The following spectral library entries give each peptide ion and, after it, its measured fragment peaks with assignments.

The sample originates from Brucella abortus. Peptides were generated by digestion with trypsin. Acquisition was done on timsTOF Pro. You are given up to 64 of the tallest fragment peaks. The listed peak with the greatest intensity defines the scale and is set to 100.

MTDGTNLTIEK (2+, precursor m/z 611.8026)
<peaks>
[255.1456] 22
[274.1149] 29
[330.1104] 12 b(3)-H2O
[351.1388] 22
[360.1814] 18
[368.1896] 18
[382.2469] 23
[402.2896] 21
[428.6767] 10
[471.7497] 25
[478.7437] 25
[488.6868] 15
[490.2844] 14 y(4)
[491.2491] 26
[491.2878] 16
[531.2722] 15
[540.2853] 15
[548.2874] 18
[551.3284] 24
[554.7507] 32
[555.2730] 29
[558.2547] 16
[565.2883] 22
[578.7483] 15
[587.8083] 12
[589.7372] 25
[594.2490] 20
[602.3093] 14
[602.8924] 19
[604.2579] 18
[614.3112] 17
[630.2739] 13
[651.2617] 10
[661.3264] 17
[663.3356] 12
[680.3609] 17
[683.2967] 16
[685.3182] 13
[709.3578] 19
[717.4150] 12 y(6)
[725.3259] 20
[727.3872] 10
[742.3688] 10
[759.3870] 19
[762.3967] 11
[774.1025] 12
[788.3587] 21
[791.3851] 18
[800.4586] 13 y(7)-H2O
[821.4044] 20
[844.4081] 27
[855.3694] 13
[875.4841] 53 y(8)
[890.4382] 17
[949.4496] 16
[969.4224] 12
[972.5084] 29 y(9)-H2O
[990.5117] 100 y(9)
[992.5594] 16
[1025.5161] 11
[1079.5421] 11
[1089.5236] 15
[1091.5386] 40
[1203.5754] 70
</peaks>
P(correct): 0.99